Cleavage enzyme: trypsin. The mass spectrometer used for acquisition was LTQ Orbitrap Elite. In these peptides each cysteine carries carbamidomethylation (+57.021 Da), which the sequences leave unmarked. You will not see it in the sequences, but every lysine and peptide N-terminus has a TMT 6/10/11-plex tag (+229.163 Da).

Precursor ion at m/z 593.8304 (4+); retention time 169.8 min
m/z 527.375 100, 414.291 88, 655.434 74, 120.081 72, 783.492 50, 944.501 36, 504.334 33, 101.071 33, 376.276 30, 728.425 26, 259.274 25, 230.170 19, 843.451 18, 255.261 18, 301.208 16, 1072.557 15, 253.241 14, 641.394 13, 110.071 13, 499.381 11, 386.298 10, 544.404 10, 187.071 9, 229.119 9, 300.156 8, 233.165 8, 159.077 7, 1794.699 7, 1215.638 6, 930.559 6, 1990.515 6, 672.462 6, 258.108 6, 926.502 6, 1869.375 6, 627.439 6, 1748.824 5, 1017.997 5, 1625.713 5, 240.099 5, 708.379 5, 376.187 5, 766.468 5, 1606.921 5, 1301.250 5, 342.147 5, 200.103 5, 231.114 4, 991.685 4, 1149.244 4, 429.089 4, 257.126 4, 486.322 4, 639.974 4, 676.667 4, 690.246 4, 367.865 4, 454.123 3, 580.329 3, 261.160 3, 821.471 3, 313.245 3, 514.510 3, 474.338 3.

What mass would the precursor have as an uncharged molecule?
The m/z less the proton mass (1.00728), all multiplied by 4, is 2371.292 Da.

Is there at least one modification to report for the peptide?
No, nothing to report.

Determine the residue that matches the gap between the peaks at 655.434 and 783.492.
The residue matching the gap of 128.058 is glutamine (Q), residue mass 128.059.

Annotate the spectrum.
- 376.276: y1 +K
- 504.334: y2 +Q
- 641.394: y3 +H
- 728.425: y4 +S
- 843.451: y5 +D
- 944.501: y6 +T
- 1072.557: y7 +Q
- 301.208: b1 +A
- 414.291: b2 +L
- 527.375: b3 +I
- 655.434: b4 +Q
- 783.492: b5 +Q
- 930.559: b6 +F
- 486.322: y2-18
- 766.468: b5-17
- 386.298: a2
- 499.381: a3
- 627.439: a4
- 159.077: DA-28 internal
- 187.071: DA internal
- 200.103: AQ internal
- 229.119: ID internal
- 233.165: FI-28 internal
- 257.126: QQ internal
- 258.108: DAA internal
- 261.160: FI internal
- 300.156: IDA internal
- 376.187: FID internal
- 101.071: Q immonium
- 110.071: H immonium
- 120.081: F immonium
- 230.170: whole tag

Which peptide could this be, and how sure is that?
ALIQQFIDAAQTDSHQK (confidence 99%)

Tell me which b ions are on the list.
b1, b2, b3, b4, b5 and b6.

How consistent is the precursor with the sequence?
m/z (calc) = 593.8298; error = +1.0 ppm.

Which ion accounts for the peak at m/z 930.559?
The signal at m/z 930.559 is annotated b6: the first 6 residues (ALIQQF), charge 1+.